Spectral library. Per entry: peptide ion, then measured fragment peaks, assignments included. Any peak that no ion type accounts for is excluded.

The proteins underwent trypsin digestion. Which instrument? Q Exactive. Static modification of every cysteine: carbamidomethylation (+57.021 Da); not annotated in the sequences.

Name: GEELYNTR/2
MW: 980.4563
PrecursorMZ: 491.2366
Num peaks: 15
102.055 73 E immonium
112.087 10 R-17 immonium
136.076 84 Y immonium
158.092 12 y1-17
159.076 100 a2
175.119 36 y1
187.071 95 b2
276.167 11 y2
316.116 14 b3
373.184 17 y3-17
390.211 70 y3
553.277 100 y4
666.353 78 y5
777.390 10 y6-18
795.398 72 y6
Match probability: 99%

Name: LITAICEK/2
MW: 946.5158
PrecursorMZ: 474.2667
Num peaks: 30
74.061 3 T immonium
84.082 9 K-17 immonium
86.097 100 L/I immonium
102.055 8 E immonium
129.103 10 y1-18
130.087 6 y1-17
133.044 2 C(cam) immonium
145.097 2 internal-TA-28
147.113 14 y1
173.092 6 internal-TA
187.144 3 internal-IT-28
197.129 3 internal-IT-18
199.181 35 a2
215.139 6 internal-IT
227.176 7 b2
258.145 2 y2-18
262.085 2 internal-CE-28
274.122 2 internal-IC
276.156 3 y2
286.176 4 internal-ITA
290.081 4 internal-CE
418.175 2 y3-18
419.159 1 y3-17
436.187 20 y3
446.207 2 internal-TAIC
549.270 12 y4
620.306 7 y5
721.356 31 y6
816.422 1 y7-18
834.436 3 y7
Match probability: 99%

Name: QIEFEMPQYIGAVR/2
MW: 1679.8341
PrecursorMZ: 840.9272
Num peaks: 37
101.070 8 a1
102.055 16 E immonium
104.053 2 M immonium
112.087 1 R-17 immonium
120.081 35 F immonium
129.066 16 internal-GA
136.076 8 Y immonium
175.119 24 y1
214.155 42 a2
224.139 14 b2-18
225.124 11 b2-17
228.135 2 internal-GAV
242.149 11 b2
249.123 5 internal-EF-28
257.161 2 y2-17
274.189 2 y2
277.119 18 internal-EF
345.224 1 y3
353.182 15 b3-18
354.165 15 b3-17
371.193 7 b3
388.150 3 internal-EFE-18
389.184 12 internal-PQY
402.245 10 y4
406.164 3 internal-EFE
452.257 7 y8^2
500.254 2 b4-18
501.236 3 b4-17
515.329 6 y5
629.293 4 b5-18
678.393 8 y6
806.452 3 y7
903.507 100 y8
1034.542 42 y9
1163.597 21 y10
1310.656 24 y11
1439.697 50 y12
Match probability: 99%